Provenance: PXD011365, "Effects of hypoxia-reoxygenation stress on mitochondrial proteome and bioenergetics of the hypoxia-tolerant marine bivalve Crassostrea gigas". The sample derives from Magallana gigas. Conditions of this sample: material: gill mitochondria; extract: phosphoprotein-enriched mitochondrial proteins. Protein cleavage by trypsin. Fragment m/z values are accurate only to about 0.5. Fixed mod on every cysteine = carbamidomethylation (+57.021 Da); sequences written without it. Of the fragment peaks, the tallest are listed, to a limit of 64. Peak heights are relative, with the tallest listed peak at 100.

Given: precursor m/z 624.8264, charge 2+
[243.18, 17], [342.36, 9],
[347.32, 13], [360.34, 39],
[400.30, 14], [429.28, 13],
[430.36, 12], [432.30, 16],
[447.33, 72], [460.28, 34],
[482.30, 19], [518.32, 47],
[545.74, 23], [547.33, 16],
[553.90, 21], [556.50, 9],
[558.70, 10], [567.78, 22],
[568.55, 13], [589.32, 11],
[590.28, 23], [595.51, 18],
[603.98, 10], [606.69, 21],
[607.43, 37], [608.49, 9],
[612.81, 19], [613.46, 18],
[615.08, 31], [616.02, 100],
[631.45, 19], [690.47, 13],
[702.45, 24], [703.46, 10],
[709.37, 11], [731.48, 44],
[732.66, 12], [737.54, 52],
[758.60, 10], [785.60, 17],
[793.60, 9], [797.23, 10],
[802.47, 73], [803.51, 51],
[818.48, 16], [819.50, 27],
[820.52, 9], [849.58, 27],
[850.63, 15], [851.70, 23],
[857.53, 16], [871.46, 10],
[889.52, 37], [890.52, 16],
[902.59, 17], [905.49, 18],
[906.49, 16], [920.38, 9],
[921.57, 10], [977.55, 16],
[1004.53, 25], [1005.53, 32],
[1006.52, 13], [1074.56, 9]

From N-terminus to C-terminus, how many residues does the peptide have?
12 residues in total.

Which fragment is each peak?
360.34 y3 +GQR; 447.33 y4 +S; 518.32 y5 +A; 631.45 y6 +I; 702.45 y7 +A; 849.58 y8 +F; 553.90 y10^2 +WA; 400.30 b4; 547.33 b5 +F; 731.48 b7 +AI; 802.47 b8 +A; 889.52 b9 +S; 1074.56 b11 +GQ; 429.28 y4-H2O; 613.46 y6-H2O; 902.59 y9-H2O; 871.46 b9-H2O; 616.02 parent-H2O^2; 703.46 y7 iso1; 732.66 b7 iso1; 850.63 y8 iso1; 890.52 b9 iso1

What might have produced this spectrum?
AAWAFAIASGQR, 99%

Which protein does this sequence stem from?
Transmembrane protein 53 (CGI_10024586, K1QZT6), residues 153 to 164 (shared; other genes: 1).

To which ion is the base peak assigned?
m/z 616.02 = parent-H2O^2; the whole peptide after loss of water.